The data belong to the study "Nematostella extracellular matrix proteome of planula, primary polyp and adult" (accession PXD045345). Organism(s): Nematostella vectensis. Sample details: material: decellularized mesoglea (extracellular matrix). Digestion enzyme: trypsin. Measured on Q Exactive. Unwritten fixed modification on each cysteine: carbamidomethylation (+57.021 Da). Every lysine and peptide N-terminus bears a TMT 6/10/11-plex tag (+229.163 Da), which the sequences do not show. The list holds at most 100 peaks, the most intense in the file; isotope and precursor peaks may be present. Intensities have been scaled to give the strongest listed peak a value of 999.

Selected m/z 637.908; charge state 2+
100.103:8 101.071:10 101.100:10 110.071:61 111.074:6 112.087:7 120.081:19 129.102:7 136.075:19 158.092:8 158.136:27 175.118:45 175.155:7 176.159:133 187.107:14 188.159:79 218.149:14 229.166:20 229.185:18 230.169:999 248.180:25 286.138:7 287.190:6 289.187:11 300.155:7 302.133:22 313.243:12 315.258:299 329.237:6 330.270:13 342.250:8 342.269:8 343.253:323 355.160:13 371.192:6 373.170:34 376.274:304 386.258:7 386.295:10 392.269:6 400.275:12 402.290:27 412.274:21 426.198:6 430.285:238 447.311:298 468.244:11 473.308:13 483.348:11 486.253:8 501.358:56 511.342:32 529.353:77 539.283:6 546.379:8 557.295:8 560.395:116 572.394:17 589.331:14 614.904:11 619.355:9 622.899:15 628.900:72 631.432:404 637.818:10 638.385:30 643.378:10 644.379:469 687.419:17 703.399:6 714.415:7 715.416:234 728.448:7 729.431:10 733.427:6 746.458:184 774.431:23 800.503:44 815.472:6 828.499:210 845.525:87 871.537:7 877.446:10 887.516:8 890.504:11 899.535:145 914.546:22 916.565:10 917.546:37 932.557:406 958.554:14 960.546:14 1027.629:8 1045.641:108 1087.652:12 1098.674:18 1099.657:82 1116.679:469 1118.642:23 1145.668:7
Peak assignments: y1 = 376.274, y2 = 447.311, y3 = 560.395, y4 = 631.432, y5 = 746.458, y6 = 845.525, y7 = 932.557, b1 = 343.253, b2 = 430.285, b3 = 529.353, b4 = 644.379, b5 = 715.416, b6 = 828.499, b7 = 899.535, y5-H2O = 728.448, y5-NH3 = 729.431, y7-H2O = 914.546, b2-H2O = 412.274, b3-H2O = 511.342, a1 = 315.258, a2 = 402.290, a3 = 501.358, a5 = 687.419, a6 = 800.503, a7 = 871.537, parent-H2O 2+ = 628.900, SV internal = 187.107, VDA internal = 286.138, DAL internal = 300.155, SVD internal = 302.133, DALA internal = 371.192, SVDA internal = 373.170, cleaved tag = 230.169
Top hit: ISVDALAK (99%)
PTMs: only the fixed ones
Formula: C52[13C]8H105N11[15N]2O16
Backbone bonds with an ion: 7 of 7
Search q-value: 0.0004
Organism: Nematostella vectensis
Measured neutral mass: 1273.801 Da